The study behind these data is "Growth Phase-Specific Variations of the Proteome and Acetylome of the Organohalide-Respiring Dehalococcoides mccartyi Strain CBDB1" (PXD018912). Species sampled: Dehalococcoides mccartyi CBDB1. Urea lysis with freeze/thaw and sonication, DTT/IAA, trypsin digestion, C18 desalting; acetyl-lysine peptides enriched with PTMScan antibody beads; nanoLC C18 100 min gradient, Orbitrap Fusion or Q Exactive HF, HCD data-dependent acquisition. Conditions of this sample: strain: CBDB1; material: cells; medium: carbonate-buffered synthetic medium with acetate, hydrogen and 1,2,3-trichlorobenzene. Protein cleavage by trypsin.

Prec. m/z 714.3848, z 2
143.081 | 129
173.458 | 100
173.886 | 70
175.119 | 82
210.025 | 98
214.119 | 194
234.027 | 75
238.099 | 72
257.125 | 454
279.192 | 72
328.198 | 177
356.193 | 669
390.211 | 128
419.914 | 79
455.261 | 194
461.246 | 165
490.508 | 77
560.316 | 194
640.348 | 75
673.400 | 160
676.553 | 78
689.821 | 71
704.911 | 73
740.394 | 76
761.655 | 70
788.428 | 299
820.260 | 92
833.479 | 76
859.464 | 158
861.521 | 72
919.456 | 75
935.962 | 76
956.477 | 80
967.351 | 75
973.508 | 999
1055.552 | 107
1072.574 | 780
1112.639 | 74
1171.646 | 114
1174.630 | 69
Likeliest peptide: (carb)-VNVVNADIVASQR 90%
PTMs: carbamylation on the N-terminus
Calculated monoisotopic mass: 1426.7528 Da
Error: +1.5 ppm
Matched intensity: 76%
Cleavages seen: 11 of 12
Observed mass: 1426.755 Da
Residues whose order the peaks leave open: S11-Q12
Ion assignments:
- 175.119: y1
- 390.211: y3
- 461.246: y4
- 560.316: y5
- 673.400: y6
- 788.428: y7
- 859.464: y8
- 973.508: y9
- 1072.574: y10
- 1171.646: y11
- 143.081: b1
- 257.125: b2
- 356.193: b3
- 455.261: b4
- 640.348: b6
- 956.477: y9-NH3
- 1055.552: y10-NH3
- 328.198: a3
- 214.119: internal NV